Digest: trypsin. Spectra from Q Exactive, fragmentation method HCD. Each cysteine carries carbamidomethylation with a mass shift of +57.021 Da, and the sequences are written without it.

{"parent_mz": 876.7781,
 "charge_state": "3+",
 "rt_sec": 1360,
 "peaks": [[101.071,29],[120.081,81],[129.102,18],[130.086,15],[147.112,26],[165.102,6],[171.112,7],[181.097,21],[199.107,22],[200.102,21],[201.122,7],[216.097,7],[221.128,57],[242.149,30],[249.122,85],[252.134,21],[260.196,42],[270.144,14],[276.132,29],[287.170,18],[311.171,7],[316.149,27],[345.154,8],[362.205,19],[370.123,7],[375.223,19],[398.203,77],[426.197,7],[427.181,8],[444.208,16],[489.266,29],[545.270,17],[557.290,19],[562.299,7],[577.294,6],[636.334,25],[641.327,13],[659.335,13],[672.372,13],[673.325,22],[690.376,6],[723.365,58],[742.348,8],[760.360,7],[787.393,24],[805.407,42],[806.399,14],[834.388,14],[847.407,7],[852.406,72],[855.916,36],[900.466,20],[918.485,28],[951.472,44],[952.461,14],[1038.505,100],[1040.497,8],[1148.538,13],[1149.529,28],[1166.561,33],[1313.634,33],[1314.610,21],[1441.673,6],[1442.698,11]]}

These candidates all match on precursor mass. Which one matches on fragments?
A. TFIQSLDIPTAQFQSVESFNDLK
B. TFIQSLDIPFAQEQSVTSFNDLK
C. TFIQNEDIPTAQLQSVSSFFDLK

TFIQSLDIPTAQFQSVESFNDLK, candidate A. The matched b and y ions number 19 for A, 13 for B and 5 for C.

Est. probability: 0.99
Peak identities:
- 101.071: imm. Q
- 120.081: imm. F
- 129.102: y1-H2O
- 130.086: y1-NH3
- 147.112: y1
- 171.112: internal-PT-CO
- 181.097: internal-PT-H2O
- 199.107: internal-PT
- 200.102: internal-AQ
- 201.122: internal-SL
- 216.097: internal-QS
- 221.128: a2
- 242.149: internal-IQ
- 249.122: b2
- 252.134: internal-PTA-H2O
- 260.196: y2
- 270.144: internal-PTA
- 276.132: internal-QF
- 316.149: internal-SLD
- 362.205: b3
- 375.223: y3
- 398.203: internal-PTAQ
- 444.208: internal-QSLD
- 489.266: y4
- 545.270: internal-PTAQF
- 577.294: b5
- 636.334: y5
- 672.372: b6-H2O
- 673.325: internal-PTAQFQ
- 690.376: b6
- 723.365: y6
- 787.393: b7-H2O
- 805.407: b7
- 834.388: y7-H2O
- 847.407: y15-NH3++
- 852.406: y7
- 855.916: y15++
- 918.485: b8
- 951.472: y8
- 1038.505: y9
- 1149.529: y10-NH3
- 1166.561: y10
- 1313.634: y11
- 1441.673: y12